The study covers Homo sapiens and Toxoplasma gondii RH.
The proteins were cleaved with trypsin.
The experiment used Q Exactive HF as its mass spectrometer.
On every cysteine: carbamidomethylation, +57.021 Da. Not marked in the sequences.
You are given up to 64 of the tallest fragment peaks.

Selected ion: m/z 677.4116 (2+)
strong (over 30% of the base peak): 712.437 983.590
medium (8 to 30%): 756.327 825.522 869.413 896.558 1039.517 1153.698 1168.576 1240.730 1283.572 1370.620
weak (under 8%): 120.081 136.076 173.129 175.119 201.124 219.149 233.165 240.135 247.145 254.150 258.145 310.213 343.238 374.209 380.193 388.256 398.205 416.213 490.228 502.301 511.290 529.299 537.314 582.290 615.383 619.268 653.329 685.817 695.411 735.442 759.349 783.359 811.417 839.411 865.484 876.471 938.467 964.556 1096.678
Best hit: ISGISALPIVLDR
Confidence: 0.99
Close rivals: none close
PTMs: none
Theoretical neutral mass: 1352.8028 Da
Mass error: +4.4 ppm
Cleavages seen: 10 of 12
Neutral mass: 1352.809 Da
Order not fixed by the main ion series: V10-D12
Fragment ions: {"173.129": "a2", "175.119": "y1", "201.124": "b2", "240.135": "b3-H2O", "258.145": "b3", "310.213": "internal PIV", "502.301": "y4", "511.290": "b6-H2O", "529.299": "b6", "615.383": "y5", "695.411": "y6-NH3", "712.437": "y6", "825.522": "y7", "896.558": "y8", "983.590": "y9", "1096.678": "y10", "1153.698": "y11", "1240.730": "y12"}